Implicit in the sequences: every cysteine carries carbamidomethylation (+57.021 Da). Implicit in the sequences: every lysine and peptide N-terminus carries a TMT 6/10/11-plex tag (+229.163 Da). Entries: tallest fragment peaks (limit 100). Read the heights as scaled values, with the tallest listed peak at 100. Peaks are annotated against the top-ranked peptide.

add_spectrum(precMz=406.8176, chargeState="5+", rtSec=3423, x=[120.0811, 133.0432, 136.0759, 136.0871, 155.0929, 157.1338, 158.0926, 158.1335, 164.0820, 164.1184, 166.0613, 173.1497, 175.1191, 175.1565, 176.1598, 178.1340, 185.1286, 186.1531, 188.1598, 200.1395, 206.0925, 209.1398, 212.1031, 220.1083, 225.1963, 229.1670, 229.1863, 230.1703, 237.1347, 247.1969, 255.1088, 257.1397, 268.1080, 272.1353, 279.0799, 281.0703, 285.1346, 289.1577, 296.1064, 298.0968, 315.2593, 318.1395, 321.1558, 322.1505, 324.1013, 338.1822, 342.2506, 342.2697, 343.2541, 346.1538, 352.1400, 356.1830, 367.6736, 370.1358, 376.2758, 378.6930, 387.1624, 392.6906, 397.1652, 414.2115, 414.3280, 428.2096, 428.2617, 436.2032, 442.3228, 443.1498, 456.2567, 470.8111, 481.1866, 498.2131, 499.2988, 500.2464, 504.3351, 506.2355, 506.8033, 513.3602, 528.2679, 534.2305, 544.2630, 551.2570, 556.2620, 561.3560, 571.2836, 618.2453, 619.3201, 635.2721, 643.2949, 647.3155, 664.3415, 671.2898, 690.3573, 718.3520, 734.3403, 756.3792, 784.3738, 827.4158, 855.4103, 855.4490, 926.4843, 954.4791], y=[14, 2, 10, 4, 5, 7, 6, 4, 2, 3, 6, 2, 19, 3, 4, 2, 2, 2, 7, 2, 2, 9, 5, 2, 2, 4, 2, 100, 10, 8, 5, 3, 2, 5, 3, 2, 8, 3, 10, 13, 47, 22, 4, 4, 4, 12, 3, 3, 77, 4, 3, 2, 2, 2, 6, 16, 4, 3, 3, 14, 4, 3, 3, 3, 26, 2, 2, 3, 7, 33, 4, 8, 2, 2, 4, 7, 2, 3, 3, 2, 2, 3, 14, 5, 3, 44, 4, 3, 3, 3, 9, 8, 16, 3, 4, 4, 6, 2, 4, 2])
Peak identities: 175.12 [y1 +R]; 338.18 [y2 +Y]; 498.21 [y3 +C]; 635.27 [y4 +H]; 318.14 [y4^2]; 734.34 [y5 +V]; 367.67 [y5^2]; 436.20 [y6^2 +H]; 343.25 [b1 +I]; 442.32 [b2 +V]; 513.36 [b3 +A]; 506.80 [b7^2]; 619.32 [b13^3]; 158.09 [y1-NH3]; 321.16 [y2-NH3]; 481.19 [y3-NH3]; 618.25 [y4-NH3]; 315.26 [a1]; 414.33 [a2]; 157.13 [internal AL-CO]; 185.13 [internal AL]; 209.14 [internal HV-CO]; 237.13 [internal HV]; 257.14 [internal FH-CO]; 272.14 [internal DR]; 285.13 [internal FH]; 296.11 [internal CY-CO]; 298.10 [internal HC]; 324.10 [internal CY]; 387.16 [internal DRD]; 397.17 [internal VHC]; 456.26 [internal ALDR]; 500.25 [internal LDRD]; 534.23 [internal DRDF]; 556.26 [internal RDFH]; 120.08 [imm F]; 133.04 [imm C(cam)]; 136.08 [imm Y]; 230.17 [tag ion]
Suggested sequence: IVALDRDFHVHCYR
Certainty: confident, 99%
Modifications: only the fixed ones
Formula: C88[13C]4H141N26[15N]O23S
Theoretical neutral mass: 2029.0519 Da
Precursor mass error: -0.1 ppm
Explained intensity: 70%
Backbone bonds with an ion: 10 of 13
Protein: Lipoma-preferred partner homolog (Lpp, Q8BFW7)
Protein positions: 556-569
Species: Mus musculus
Precursor neutral mass: 2029.052 Da

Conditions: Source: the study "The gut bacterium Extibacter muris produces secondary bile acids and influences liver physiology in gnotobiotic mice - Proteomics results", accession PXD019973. Sample: Mus musculus. Peptides were produced with trypsin as the protease. Recorded on Q Exactive HF.